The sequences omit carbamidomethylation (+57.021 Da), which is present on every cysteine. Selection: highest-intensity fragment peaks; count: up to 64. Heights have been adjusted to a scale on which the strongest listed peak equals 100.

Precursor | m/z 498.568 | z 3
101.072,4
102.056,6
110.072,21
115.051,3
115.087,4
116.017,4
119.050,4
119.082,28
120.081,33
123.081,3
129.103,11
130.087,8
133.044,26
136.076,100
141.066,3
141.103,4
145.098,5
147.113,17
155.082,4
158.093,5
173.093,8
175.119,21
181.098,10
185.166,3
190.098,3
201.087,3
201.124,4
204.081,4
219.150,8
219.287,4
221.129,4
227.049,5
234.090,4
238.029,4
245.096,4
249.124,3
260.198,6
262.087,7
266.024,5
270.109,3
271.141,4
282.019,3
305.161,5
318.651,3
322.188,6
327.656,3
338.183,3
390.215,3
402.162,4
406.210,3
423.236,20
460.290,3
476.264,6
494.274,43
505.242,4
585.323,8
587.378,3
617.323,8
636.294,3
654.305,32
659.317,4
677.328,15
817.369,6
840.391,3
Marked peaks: 175.119 = y1+, 322.188 = y2+, 423.236 = y3+, 494.274 = y4+, 654.305 = y5+, 327.656 = y5++, 817.369 = y6+, 390.215 = b2+, 505.242 = b3+, 677.328 = b5+, 840.391 = b6+, 158.093 = y1-NH3+, 305.161 = y2-NH3+, 406.210 = y3-NH3+, 476.264 = y4-H2O+, 636.294 = y5-H2O+, 318.651 = y5-H2O++, 659.317 = b5-H2O+, 145.098 = internal TA-CO, 155.082 = internal TA-H2O, 173.093 = internal TA, 221.129 = internal TF-CO, 249.124 = internal TF, 120.081 = immonium F, 133.044 = immonium C(cam), 136.076 = immonium Y
Proposed peptide: FK(+114.04)DTAYCATFR - 0.99
Mods: a diglycine remnant of ubiquitin on K2; Explained intensity: 61%; Organism: Homo sapiens; Observed mass: 1492.682 Da

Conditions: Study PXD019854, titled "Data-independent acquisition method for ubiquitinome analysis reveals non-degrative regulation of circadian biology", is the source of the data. In terms of species, the sample is from Homo sapiens. Sample conditions: strain: U2OS; material: cells; treatment: MG132 (proteasome inhibitor); dose: 10 µM; time: 4 h; medium: DMEM with 10% fetal bovine serum; extract: diGly (K-ε-GG) antibody enrichment; fraction: pool P2. The digesting enzyme was trypsin. Mass spectrometer: Q Exactive. Fragmentation method: HCD.